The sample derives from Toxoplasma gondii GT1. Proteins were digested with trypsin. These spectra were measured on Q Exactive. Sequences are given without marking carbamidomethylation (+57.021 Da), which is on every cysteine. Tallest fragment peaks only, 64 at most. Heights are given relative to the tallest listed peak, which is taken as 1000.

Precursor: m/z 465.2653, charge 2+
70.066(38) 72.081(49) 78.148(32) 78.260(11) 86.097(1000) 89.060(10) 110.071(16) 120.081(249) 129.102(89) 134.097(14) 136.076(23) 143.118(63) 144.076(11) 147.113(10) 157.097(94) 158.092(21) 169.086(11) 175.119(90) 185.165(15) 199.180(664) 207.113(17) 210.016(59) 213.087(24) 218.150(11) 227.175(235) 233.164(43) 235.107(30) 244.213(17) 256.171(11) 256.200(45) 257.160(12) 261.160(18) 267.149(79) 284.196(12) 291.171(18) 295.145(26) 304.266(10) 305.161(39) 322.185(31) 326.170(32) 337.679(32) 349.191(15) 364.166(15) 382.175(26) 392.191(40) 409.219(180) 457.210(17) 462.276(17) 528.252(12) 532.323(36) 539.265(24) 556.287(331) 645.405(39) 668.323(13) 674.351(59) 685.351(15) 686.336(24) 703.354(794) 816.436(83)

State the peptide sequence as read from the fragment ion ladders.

Taking the precursor at m/z 465.2653 with its charge of 2+, we get a neutral mass of 928.516 Da.

The y series goes from the C-terminus, and its starting value is water plus a proton (19.018):
y1 175.119: +156.101 = R
y2 322.185: +147.066 = F
y3 409.219: +87.034 = S
y4 556.287: +147.068 = F
y5 703.354: +147.067 = F
y6 816.436: +113.082 = L/I
Last y ion to whole peptide (MH+): 113.09 = L/I

So the match is LLFFSFR, and its mass works out to 928.517 Da. The masses do not tell L from I, so that choice is not read from the ladders.

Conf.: 99%
Identified fragments: immonium L/I 86.10 | immonium F 120.08 | y1-NH3 158.09 | y1 175.12 | a2 199.18 | int FS-CO 207.11 | b2 227.18 | int LF-CO 233.16 | int FS 235.11 | int LF 261.16 | int FF-CO 267.15 | int FF 295.15 | y2-NH3 305.16 | y2 322.19 | int FFS-H2O 364.17 | int FFS 382.18 | y3-NH3 392.19 | y3 409.22 | y4-NH3 539.27 | y4 556.29 | y5-H2O 685.35 | y5 703.35 | y6 816.44